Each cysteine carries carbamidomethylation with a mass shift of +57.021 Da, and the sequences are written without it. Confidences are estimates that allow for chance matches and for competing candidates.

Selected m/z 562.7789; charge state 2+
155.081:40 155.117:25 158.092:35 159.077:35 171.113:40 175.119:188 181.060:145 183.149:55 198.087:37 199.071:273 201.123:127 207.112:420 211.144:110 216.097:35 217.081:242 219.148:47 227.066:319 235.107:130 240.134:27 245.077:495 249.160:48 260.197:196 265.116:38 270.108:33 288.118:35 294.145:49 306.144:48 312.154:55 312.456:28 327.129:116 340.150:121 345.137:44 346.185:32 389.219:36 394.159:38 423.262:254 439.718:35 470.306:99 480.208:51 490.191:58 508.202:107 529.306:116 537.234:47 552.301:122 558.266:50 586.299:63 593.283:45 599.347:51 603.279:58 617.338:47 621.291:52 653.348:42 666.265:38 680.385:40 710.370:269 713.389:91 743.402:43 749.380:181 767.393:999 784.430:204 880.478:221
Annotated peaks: 767.393 y7 | 245.077 b2 | 227.066 b2-H2O | 710.370 y6 | 423.262 y3 | 217.081 a2 | 880.478 y8 | 260.197 y2 | 749.380 y7-H2O | 552.301 y4 | 340.150 b3-H2O | 653.348 y5 | 171.113 internal-LG | 394.159 internal-TEY | 198.087 internal-GGT-H2O | 288.118 internal-GTE | 216.097 internal-GGT | 159.077 internal-GT | 270.108 internal-GTE-H2O
Peptide call: EDLGGTEYLK [99%]
Molecular formula: C49H77N11O19; Calculated monoisotopic mass: 1123.5397 Da; Explained intensity: 52%; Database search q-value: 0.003; Measured neutral mass: 1123.543 Da

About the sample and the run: The sample was taken from Nitrospira marina Nb-295. Sample conditions: strain: Nb-295; material: cells. The sample was digested using trypsin. Instrument for these spectra: Q Exactive.